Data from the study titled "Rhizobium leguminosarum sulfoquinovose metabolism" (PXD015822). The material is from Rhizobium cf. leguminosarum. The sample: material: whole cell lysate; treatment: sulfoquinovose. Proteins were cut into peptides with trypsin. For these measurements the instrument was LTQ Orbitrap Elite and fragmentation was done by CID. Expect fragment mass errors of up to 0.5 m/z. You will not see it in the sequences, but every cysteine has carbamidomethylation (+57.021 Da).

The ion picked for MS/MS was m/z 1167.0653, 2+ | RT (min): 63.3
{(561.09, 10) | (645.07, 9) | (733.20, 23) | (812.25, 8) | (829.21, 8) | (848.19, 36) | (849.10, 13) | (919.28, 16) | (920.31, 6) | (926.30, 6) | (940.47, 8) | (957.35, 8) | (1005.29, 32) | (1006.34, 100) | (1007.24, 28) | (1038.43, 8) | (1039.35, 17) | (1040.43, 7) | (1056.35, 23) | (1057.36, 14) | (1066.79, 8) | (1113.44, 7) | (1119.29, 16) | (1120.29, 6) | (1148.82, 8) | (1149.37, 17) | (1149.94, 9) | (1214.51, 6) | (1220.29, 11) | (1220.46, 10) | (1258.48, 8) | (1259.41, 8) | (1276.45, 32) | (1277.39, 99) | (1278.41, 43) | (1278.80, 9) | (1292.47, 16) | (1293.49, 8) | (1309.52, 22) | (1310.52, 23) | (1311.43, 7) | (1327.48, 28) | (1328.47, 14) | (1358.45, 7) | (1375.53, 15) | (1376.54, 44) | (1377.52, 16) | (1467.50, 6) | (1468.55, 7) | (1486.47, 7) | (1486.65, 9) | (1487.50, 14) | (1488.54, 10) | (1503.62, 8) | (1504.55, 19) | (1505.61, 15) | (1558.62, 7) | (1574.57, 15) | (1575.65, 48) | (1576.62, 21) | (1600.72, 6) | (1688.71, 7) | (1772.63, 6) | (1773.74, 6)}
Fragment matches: y5 561.09; y7 +GD 733.20; y8 +N[+0.9840] 848.19; y9 +A 919.28; y10 +S 1006.34; y11 +I 1119.29; y12 +T 1220.29; y13 +G 1277.39; y14 +V 1376.54; y15 +Q 1504.55; y16 +A 1575.65; y17 +I 1688.71; y21(2+) 1066.79; b6 645.07; b8 +IA 829.21; b9 +Q 957.35; b10 +V 1056.35; b11 +G 1113.44; b12 +T 1214.51; b13 +I 1327.48; b16 +SAN[+0.9840] 1600.72; b18 +GD 1772.63; y14-H2O 1358.45; y15-H2O 1486.65; y15-NH3 1487.50; y16-NH3 1558.62; b8-NH3 812.25; b9-NH3 940.47; b10-H2O 1038.43; b10-NH3 1039.35; b13-H2O 1309.52; b13-NH3 1310.52; b15-H2O 1467.50; b15-NH3 1468.55; y8 isotope 849.10; y9 isotope 920.31; y10 isotope 1007.24; b10-NH3 isotope 1040.43; b10 isotope 1057.36; y11 isotope 1120.29; y13 isotope 1278.41; b13-NH3 isotope 1311.43; b13 isotope 1328.47; y14 isotope 1377.52; y15-NH3 isotope 1488.54; y15 isotope 1505.61; y16 isotope 1576.62; b18 isotope 1773.74
Proposed peptides: {"ISNNSEIAQVGTISAN[+0.9840]GDSEIGR": "99%"}
Modifications: deamidation on N16; Elemental formula: C94H157N29O40; Monoisotopic mass: 2332.1143 Da; Explained intensity: 81%; Cleavages seen: 13 of 22; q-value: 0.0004; Precursor neutral mass: 2332.116 Da; Order taken from the database: I1-S2, N3-E6, G17-D18, S19-R23